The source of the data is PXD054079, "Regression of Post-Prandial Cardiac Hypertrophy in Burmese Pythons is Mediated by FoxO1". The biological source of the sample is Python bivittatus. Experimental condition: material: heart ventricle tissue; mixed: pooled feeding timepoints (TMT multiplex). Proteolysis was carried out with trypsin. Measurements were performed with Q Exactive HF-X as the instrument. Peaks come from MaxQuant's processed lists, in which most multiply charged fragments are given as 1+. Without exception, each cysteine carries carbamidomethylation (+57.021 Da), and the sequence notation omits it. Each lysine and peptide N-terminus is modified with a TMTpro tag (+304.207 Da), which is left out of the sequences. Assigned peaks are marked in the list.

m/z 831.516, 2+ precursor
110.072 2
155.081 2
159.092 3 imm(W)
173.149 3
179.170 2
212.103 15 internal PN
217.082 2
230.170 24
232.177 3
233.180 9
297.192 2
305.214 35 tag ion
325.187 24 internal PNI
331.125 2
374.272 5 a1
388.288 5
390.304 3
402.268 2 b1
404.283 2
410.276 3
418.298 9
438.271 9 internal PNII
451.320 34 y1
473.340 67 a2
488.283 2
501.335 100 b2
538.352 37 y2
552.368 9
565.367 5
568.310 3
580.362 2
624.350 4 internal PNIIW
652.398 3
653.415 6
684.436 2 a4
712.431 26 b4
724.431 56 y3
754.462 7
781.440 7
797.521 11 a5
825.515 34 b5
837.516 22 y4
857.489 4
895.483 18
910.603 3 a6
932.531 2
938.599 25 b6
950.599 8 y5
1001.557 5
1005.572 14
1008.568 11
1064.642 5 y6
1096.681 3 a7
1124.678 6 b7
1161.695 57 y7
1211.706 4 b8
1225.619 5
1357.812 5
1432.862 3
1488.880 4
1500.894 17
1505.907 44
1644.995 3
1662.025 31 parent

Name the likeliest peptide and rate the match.
1. PVPNIIWSK - very high

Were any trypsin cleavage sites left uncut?
None present.